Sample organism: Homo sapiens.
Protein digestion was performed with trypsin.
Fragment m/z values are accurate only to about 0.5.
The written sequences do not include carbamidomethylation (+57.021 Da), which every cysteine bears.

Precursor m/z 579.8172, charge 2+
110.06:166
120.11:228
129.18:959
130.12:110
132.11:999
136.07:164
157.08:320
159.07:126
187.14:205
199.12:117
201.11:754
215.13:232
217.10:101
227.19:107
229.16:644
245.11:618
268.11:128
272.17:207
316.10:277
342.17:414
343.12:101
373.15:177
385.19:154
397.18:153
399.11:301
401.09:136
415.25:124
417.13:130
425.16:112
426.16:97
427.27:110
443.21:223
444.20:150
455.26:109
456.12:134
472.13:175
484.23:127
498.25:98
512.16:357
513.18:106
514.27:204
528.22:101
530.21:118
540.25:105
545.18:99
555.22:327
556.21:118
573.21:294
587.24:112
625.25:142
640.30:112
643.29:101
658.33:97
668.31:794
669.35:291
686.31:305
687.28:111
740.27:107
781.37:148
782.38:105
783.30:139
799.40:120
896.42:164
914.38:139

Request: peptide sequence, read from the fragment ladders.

With m/z 579.8172 and charge 2+, the precursor has a neutral mass of 1157.620 Da.

b series | from N-terminus | start H+ (1.007):
b ion 157.08: +156.07 = possibly R, or G + V (order not shown)
b ion 272.17: +115.09 = D
b ion 401.09: +128.92 = E
b ion 472.13: +71.04 = A
b ion 573.21: +101.08 = T
b ion 686.31: +113.10 = L/I
b ion 799.40: +113.09 = L/I
b ion 914.38: +114.98 = D
Delta (MH+ - H2O - last b): 226.24 = possibly E + P, or L/I + L/I (order not shown)

That gives (156.07 Da)DEATLLD(226.24 Da); these steps do not settle the rest. L = Leu or Ile.

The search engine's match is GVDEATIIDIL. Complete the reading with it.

GV accounts for the 156.07 gap (calc. 156.090).
IL accounts for the 226.24 gap (calc. 226.168).
The peptide's calculated mass is 1157.618 Da.

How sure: high, 99%
Fragment ions: 132.11 y1, 245.11 y2, 157.08 b2, 272.17 b3, 401.09 b4, 472.13 b5, 573.21 b6, 686.31 b7, 799.40 b8, 914.38 b9, 227.19 y2-H2O, 342.17 y3-H2O, 455.26 y4-H2O, 555.22 b6-H2O, 668.31 b7-H2O, 781.37 b8-H2O, 896.42 b9-H2O, 129.18 a2, 373.15 a4, 658.33 a7, 556.21 b6-H2O iso1, 687.28 b7 iso1